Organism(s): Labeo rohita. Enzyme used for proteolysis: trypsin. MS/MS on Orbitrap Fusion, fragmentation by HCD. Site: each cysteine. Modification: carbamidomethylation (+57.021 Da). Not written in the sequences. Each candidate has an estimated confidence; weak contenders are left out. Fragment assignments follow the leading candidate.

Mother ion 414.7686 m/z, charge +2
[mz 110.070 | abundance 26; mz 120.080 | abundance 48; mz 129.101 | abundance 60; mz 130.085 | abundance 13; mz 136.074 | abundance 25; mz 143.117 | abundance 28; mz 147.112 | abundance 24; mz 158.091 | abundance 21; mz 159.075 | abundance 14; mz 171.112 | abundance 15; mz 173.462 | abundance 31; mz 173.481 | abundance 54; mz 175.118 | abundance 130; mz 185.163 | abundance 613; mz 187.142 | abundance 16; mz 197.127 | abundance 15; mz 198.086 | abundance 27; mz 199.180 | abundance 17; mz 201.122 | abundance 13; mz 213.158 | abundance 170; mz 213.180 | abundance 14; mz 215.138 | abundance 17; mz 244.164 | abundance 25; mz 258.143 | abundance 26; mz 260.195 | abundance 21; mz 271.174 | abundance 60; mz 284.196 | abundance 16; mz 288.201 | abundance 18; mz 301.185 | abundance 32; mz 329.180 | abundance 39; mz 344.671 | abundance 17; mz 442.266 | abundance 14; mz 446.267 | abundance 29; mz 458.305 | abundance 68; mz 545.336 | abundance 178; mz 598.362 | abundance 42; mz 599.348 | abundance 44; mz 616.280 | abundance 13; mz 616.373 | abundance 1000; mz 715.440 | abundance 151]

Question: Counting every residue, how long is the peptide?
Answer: 8 residues.

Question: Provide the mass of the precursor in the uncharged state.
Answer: With 1.00728 as the proton mass, (m/z − 1.00728) × 2 = 827.523 Da.

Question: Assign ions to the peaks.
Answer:
y1	175.118
y2	288.201
y4	458.305
y5	545.336
y6	616.373
y7	715.440
b2	213.158
b3	284.196
y1-NH3	158.091
y2-NH3	271.174
y6-H2O	598.362
y6-NH3	599.348
a2	185.163
internal-VA-CO	143.117
internal-AS	159.075
internal-VA	171.112
internal-VAS	258.143
internal-ASGL	329.180

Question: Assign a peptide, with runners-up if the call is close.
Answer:
1. LVASGLLR, near certain, 99%

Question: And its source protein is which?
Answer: Histone-like protein (ROHU_032351, A0A498LH16), residues 83 to 90; it is shared, with other genes numbering 1.